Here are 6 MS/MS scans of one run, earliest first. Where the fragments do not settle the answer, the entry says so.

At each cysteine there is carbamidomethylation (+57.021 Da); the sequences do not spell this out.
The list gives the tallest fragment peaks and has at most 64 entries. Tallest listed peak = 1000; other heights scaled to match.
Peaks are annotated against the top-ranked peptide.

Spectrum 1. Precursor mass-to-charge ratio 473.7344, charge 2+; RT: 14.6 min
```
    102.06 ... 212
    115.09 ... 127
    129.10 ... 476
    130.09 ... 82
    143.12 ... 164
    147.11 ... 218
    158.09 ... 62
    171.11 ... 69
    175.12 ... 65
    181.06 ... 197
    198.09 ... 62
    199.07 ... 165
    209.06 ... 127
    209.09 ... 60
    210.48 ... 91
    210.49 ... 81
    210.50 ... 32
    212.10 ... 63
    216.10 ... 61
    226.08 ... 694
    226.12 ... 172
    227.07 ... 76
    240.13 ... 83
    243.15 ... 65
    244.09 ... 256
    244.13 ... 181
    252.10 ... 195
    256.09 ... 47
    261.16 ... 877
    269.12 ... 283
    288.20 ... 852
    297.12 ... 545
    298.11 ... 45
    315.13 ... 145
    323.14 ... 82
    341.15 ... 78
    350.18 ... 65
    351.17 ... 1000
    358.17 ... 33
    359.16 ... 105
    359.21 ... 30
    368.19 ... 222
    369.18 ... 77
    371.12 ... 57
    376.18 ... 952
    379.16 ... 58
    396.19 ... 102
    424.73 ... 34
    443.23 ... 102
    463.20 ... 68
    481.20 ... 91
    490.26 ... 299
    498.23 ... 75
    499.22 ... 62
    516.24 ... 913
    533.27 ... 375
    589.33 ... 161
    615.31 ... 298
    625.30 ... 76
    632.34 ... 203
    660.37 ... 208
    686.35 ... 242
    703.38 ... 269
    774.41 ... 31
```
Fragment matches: 102.06 a1, 129.10 y1-H2O, 130.09 y1-NH3, 143.12 internal AV-CO, 147.11 y1, 171.11 internal AV, 216.10 a2, 226.08 b2-H2O, 227.07 b2-NH3, 243.15 y2-H2O, 244.09 b2, 244.13 y2-NH3, 261.16 y2, 297.12 b3-H2O, 298.11 b3-NH3, 315.13 b3, 358.17 y3-H2O, 359.16 y3-NH3, 376.18 y3, 396.19 b4-H2O, 443.23 internal AVR(cit)D, 516.24 y4-NH3, 533.27 y4, 615.31 y5-NH3, 632.34 y5, 686.35 y6-NH3, 703.38 y6
Sequences that fit:
  ENAVR(cit)DNK (0.99)

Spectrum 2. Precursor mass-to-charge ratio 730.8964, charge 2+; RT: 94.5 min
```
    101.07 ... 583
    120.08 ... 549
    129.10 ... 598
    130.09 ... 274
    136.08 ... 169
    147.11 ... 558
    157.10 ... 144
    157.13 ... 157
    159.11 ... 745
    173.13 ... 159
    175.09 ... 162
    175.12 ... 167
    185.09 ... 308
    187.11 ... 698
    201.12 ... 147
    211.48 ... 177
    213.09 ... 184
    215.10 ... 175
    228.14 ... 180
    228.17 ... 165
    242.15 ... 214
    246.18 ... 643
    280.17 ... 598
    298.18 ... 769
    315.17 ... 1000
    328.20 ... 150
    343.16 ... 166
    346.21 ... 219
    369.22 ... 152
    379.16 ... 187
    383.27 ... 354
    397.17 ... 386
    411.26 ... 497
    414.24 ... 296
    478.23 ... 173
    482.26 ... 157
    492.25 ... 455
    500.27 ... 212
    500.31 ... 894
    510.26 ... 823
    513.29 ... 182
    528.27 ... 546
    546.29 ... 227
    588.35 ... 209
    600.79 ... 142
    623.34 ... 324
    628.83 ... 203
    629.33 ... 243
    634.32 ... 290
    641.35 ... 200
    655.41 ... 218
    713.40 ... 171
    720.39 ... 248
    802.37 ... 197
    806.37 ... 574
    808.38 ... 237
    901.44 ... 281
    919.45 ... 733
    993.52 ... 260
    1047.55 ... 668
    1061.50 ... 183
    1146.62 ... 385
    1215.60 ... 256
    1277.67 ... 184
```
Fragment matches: 101.07 Q immonium, 129.10 y1-H2O, 130.09 y1-NH3, 147.11 y1, 159.11 a2, 187.11 b2, 228.17 y2-H2O, 246.18 y2, 315.17 b3, 414.24 b4, 628.83 y11-H2O^2, 629.33 y11-NH3^2, 634.32 y5, 655.41 b6, 806.37 y7, 901.44 y8-H2O, 919.45 y8, 1047.55 y9, 1146.62 y10, 1215.60 b11
Sequences that fit:
  SVQVKLGDSWDVK (0.99)

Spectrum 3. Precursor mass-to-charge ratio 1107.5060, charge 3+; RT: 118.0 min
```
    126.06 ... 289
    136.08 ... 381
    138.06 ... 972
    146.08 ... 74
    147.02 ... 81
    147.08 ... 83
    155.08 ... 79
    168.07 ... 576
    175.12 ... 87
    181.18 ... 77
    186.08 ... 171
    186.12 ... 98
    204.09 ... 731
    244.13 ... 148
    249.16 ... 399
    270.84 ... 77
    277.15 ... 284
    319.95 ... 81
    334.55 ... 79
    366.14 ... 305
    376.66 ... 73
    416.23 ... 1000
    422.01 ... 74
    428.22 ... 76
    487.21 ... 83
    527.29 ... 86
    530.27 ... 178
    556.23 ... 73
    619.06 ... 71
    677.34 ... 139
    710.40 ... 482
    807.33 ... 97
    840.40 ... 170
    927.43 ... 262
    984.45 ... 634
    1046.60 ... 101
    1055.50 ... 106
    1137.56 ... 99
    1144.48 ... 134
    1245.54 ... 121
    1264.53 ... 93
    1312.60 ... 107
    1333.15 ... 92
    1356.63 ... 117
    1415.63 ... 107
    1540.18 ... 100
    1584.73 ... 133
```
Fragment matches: 136.08 Y immonium, 175.12 y1, 249.16 a2, 277.15 b2, 416.23 y4, 530.27 y5, 677.34 y6, 840.40 y7, 927.43 y8, 984.45 y9, 1144.48 y10, 1245.54 y11, 1415.63 y28^2
Sequences that fit:
  IYVDAVIN(deam)HMSGNAVSAGTSSTCGSYFNPGSR (0.45)
  IYVDAVINHMSGN(deam)AVSAGTSSTCGSYFNPGSR (0.45)
Same sequence; the site is what is uncertain.

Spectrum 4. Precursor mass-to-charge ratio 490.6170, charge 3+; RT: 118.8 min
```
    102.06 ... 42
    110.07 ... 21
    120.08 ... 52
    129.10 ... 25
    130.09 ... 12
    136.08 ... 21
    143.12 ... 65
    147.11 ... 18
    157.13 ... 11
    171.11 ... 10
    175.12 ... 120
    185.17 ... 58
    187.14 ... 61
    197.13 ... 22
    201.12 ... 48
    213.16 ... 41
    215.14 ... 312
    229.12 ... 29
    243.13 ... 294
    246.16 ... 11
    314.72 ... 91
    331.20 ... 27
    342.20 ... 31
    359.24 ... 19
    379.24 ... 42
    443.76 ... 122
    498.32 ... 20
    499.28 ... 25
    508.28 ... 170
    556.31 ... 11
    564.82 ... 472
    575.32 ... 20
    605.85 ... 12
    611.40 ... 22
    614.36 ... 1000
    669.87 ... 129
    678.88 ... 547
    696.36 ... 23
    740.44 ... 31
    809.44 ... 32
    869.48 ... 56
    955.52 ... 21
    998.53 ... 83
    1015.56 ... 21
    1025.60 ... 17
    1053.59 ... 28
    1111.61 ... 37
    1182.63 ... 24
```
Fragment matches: 102.06 E immonium, 175.12 y1, 185.17 internal VL-CO, 201.12 internal EV-CO, 213.16 internal VL, 215.14 a2, 229.12 internal EV, 243.13 b2, 246.16 y2, 314.72 y5^2, 342.20 b3, 359.24 y3, 379.24 y6^2, 443.76 y7^2, 498.32 y4-NH3, 499.28 y8-H2O^2, 508.28 y8^2, 564.82 y9^2, 605.85 y10-NH3^2, 611.40 y5-NH3, 614.36 y10^2, 669.87 y11-H2O^2, 678.88 y11^2, 740.44 y6-NH3, 869.48 y7-NH3, 998.53 y8-NH3, 1015.56 y8, 1111.61 b9
Sequences that fit:
  IEVLEEELRLAR (0.99)

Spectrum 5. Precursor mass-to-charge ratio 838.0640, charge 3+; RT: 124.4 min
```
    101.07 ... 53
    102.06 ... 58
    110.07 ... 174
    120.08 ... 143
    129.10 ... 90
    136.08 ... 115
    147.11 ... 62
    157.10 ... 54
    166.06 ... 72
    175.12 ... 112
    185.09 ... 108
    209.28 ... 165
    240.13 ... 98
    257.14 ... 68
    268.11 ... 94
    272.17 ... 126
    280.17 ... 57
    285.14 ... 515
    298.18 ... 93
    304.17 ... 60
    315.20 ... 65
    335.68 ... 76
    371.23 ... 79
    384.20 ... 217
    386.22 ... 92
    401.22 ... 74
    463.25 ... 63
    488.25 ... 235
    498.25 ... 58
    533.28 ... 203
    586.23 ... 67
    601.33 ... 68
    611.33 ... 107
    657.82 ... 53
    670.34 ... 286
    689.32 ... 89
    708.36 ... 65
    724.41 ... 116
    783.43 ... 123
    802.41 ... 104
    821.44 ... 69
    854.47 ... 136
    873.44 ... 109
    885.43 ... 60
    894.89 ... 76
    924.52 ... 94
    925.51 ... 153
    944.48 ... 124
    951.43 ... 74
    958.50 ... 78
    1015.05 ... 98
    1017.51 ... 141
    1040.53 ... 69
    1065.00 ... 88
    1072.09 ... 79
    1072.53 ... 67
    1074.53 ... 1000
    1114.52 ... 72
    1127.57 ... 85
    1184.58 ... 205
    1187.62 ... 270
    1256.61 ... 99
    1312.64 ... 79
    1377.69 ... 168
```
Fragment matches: 102.06 E immonium, 110.07 H immonium, 120.08 F immonium, 175.12 y1, 257.14 a2, 272.17 y2, 285.14 b2, 335.68 y5^2, 384.20 b3, 386.22 y3, 463.25 y8^2, 498.25 b4, 533.28 y4, 611.33 b5, 670.34 y5, 724.41 b6, 783.43 y6, 854.47 y7, 894.89 y16^2, 925.51 y8, 951.43 y17^2, 1040.53 y9, 1065.00 y19^2, 1114.52 y20^2, 1127.57 y10, 1184.58 y11
Sequences that fit:
  FHVNLLCGEEQ(deam)GSDAALHFNPR (0.99)

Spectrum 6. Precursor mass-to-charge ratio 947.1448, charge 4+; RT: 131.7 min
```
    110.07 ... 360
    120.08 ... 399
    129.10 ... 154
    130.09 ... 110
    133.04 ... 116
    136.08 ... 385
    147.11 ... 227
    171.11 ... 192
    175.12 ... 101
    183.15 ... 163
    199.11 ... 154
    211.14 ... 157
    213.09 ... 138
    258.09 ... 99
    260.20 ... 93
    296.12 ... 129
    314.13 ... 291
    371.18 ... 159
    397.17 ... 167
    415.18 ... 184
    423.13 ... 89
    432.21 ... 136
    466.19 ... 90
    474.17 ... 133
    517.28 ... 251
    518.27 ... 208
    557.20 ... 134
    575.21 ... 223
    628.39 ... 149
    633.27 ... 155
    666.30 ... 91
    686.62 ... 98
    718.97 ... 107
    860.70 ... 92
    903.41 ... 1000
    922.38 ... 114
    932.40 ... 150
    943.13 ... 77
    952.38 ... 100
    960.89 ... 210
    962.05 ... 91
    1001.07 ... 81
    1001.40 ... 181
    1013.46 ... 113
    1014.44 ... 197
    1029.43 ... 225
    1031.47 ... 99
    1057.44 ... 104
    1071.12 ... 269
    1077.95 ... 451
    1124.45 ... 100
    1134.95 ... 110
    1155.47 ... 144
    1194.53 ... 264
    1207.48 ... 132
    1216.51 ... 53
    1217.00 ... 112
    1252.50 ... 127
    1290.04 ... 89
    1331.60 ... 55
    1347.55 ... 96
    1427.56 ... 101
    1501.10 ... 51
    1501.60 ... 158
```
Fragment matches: 110.07 H immonium, 120.08 F immonium, 129.10 y1-H2O, 130.09 y1-NH3, 133.04 C(cam) immonium, 136.08 Y immonium, 147.11 y1, 171.11 a2, 183.15 internal PL-CO, 199.11 b2, 211.14 internal PL, 213.09 internal PD, 258.09 internal CP, 260.20 y2, 296.12 b3-H2O, 314.13 b3, 371.18 internal CPL, 397.17 b4-H2O, 415.18 b4, 423.13 internal FCD, 474.17 internal PDTC, 517.28 y4, 557.20 b5-H2O, 575.21 b5, 633.27 internal PLFCD, 666.30 y11^2, 686.62 y17^3, 718.97 y18^3, 932.40 y15^2, 952.38 y16-NH3^2, 960.89 y16^2, 962.05 b23^3, 1001.07 y24^3, 1001.40 y24^3+i, 1014.44 y9-NH3, 1029.43 y17^2, 1031.47 y9, 1071.12 y26^3, 1077.95 y18^2, 1124.45 y27^3, 1134.95 b19^2, 1194.53 y10, 1207.48 b10, 1216.51 y20^2, 1217.00 y20^2+i, 1290.04 y21^2, 1331.60 y11, 1347.55 y22^2, 1427.56 y23^2, 1501.10 y24^2, 1501.60 y24^2+i
Sequences that fit:
  TPDTCPLFCDFYNPHGGCEWHYQ(deam)PCGAPCLK (0.99)

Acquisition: The biological source of the sample is Homo sapiens. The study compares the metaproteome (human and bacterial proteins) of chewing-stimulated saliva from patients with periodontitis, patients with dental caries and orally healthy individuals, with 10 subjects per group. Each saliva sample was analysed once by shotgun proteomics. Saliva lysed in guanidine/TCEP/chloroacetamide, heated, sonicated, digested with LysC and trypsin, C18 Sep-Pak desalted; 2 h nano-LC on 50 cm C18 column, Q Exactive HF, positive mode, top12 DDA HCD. The proteins were cleaved with trypsin. The fragmentation method was HCD.